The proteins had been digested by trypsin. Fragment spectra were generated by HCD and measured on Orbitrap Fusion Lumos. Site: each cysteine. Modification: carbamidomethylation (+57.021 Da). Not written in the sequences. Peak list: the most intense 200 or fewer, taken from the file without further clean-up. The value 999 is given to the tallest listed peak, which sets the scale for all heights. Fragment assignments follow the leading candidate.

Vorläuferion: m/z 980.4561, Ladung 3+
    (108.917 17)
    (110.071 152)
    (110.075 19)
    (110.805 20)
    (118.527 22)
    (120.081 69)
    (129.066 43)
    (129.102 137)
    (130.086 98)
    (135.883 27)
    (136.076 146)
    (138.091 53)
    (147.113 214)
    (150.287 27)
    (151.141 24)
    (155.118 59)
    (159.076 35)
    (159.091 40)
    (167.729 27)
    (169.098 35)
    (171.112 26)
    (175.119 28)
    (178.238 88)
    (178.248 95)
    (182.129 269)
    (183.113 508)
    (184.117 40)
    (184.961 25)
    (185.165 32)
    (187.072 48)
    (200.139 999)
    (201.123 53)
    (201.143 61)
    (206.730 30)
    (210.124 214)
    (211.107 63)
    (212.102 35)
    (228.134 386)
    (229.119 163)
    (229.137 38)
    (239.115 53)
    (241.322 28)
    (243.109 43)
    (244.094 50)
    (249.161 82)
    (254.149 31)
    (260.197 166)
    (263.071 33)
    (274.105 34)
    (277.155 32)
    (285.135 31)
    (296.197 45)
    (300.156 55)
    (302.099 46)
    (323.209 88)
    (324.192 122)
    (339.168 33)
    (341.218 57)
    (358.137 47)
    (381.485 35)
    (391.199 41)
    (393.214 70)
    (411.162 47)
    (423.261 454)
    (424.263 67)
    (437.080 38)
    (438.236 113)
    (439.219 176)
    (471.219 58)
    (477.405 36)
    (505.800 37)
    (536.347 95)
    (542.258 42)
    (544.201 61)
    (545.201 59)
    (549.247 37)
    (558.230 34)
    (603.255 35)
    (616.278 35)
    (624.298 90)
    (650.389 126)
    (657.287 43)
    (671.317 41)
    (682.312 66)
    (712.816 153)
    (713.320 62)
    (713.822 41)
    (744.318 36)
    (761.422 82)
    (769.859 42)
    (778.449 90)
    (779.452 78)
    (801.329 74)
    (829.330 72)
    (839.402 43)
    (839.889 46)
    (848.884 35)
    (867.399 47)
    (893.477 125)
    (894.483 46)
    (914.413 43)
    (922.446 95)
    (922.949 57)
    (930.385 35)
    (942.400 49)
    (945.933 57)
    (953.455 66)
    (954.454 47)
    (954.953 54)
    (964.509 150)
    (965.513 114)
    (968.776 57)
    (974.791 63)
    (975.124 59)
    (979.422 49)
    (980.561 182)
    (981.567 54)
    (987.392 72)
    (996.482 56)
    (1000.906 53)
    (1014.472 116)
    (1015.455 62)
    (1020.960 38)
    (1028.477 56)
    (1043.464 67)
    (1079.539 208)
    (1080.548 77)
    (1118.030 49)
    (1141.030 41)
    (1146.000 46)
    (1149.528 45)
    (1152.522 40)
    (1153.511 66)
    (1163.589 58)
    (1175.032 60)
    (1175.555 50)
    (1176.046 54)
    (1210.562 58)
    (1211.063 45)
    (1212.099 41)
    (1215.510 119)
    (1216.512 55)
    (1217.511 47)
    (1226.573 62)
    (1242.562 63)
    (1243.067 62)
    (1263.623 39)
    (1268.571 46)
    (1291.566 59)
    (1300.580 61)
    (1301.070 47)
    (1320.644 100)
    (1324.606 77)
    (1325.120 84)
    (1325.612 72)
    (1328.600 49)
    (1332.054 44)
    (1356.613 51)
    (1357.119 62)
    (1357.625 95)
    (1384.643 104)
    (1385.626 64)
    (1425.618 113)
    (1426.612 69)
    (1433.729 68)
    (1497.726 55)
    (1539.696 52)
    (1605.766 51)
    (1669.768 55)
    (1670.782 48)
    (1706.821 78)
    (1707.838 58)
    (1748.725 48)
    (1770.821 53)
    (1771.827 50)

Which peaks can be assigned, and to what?
147.113 y1+ +K; 260.197 y2+ +I; 423.261 y3+ +Y; 536.347 y4+ +I; 650.389 y5+ +N; 778.449 y6+ +Q; 893.477 y7+ +D; 964.509 y8+ +A; 1079.539 y9+ +D; 1226.573 y10+ +M[Oxidation]; 1384.643 y12+ +GT; 1497.726 y13+ +L; 1669.768 y15+ +GD; 1770.821 y16+ +T; 1149.528 y20++; 1242.562 y22++ +AD; 1356.613 y24++ +LD; 228.134 b2+ +QV; 341.218 b3+ +L; 129.102 y1-H2O+; 130.086 y1-NH3+; 761.422 y6-NH3+; 1263.623 y11-CH4SO+; 1320.644 y12-CH4SO+; 1433.729 y13-CH4SO+; 1706.821 y16-CH4SO+; 945.933 y17-NH3++; 1210.562 y22-CH4SO++; 1291.566 y23-NH3++; 210.124 b2-H2O+; 211.107 b2-NH3+; 323.209 b3-H2O+; 324.192 b3-NH3+; 438.236 b4-H2O+; 439.219 b4-NH3+; 624.298 b6-H2O+; 682.312 b7-NH3+; 867.399 b8-H2O+; 1014.472 b9-H2O+; 1015.455 b9-NH3+; 1152.522 b10-NH3+; 1425.618 b13-NH3+; 712.816 b13-H2O++; 848.884 b16-NH3++; 200.139 a2+; 159.076 internal-TG; 171.112 internal-LG; 187.072 internal-DA; 201.123 internal-LD-CO; 229.119 internal-LD; 239.115 internal-HT; 243.109 internal-QN; 244.094 internal-DQ; 249.161 internal-IY-CO; 263.071 internal-M[Oxidation]D; 274.105 internal-TGD; 277.155 internal-IY; 285.135 internal-FH; 300.156 internal-LDA; 302.099 internal-DAD; 358.137 internal-DQN; 391.199 internal-NIY; 411.162 internal-HTGD; 471.219 internal-DQNI; 110.071 H immonium; 120.081 F immonium; 136.076 Y immonium; 159.091 W immonium; 201.143 a2+ 13C; 229.137 b2+ 13C; 424.263 y3+ 13C; 713.320 b13-H2O++ 13C; 713.822 b13-H2O++ 13C2; 779.452 y6+ 13C; 894.483 y7+ 13C; 965.513 y8+ 13C; 1080.548 y9+ 13C; 1211.063 y22-CH4SO++ 13C; 1243.067 y22++ 13C; 1357.119 y24++ 13C; 1357.625 y24++ 13C2; 1426.612 b13-NH3+ 13C; 1670.782 y15+ 13C; 1707.838 y16-CH4SO+ 13C; 1771.827 y16+ 13C

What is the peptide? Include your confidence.
- QVLDADGWFHTGDLGTM[Oxidation]DADQNIYIK, probability 99%

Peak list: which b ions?
b2 and b3.

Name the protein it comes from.
AMP-binding enzyme (CTI18_09265, A0A0H5B7E6), residues 420 to 445; the same sequence is also encoded elsewhere (other genes: 6).